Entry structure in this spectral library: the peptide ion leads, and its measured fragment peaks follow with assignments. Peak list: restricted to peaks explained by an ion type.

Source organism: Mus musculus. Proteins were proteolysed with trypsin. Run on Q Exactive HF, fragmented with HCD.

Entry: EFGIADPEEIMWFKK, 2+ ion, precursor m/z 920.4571
120.081,36 [Imm-F] 129.103,40 [y1-H2O] 130.087,10 [y1-NH3] 147.113,14 [y1] 159.092,100 [Imm-W] 242.151,16 [int(GIA)]
249.123,27 [a2] 259.109,46 [b2-H2O] 275.208,10 [y2] 277.120,9 [b2] 318.182,12 [int(FGI)] 334.140,25 [b3]
356.146,16 [int(PEE)] 429.213,10 [b4-H2O] 469.229,14 [int(PEEI)] 604.315,9 [y9 2+] 608.356,10 [y4] 739.399,10 [y5]
1207.619,30 [y9] 1322.648,8 [y10] 1393.695,10 [y11]
Certainty: confident

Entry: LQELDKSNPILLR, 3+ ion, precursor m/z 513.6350
158.092,9 [y1-NH3] 175.119,69 [y1] 183.149,32 [int(PI-CO)] 201.123,15 [int(LD-CO)] 211.144,15 [int(PI)] 215.139,39 [int(EL-CO)]
225.123,45 [b2-NH3] 229.118,11 [int(LD)] 242.150,39 [b2] 243.132,7 [int(EL)] 244.129,24 [int(DK)] 271.176,10 [y2-NH3]
288.203,25 [y2] 306.215,18 [y5 2+] 371.193,10 [b3] 384.261,7 [y3-NH3] 401.287,64 [y3] 470.801,22 [y8 2+]
584.855,11 [y10 2+] 611.423,100 [y5] 640.374,15 [y11-H2O 2+] 649.373,22 [y11 2+] 704.897,18 [y12-NH3 2+] 725.467,31 [y6]
812.501,91 [y7] 940.594,9 [y8] 1055.621,15 [y9]
Certainty: confident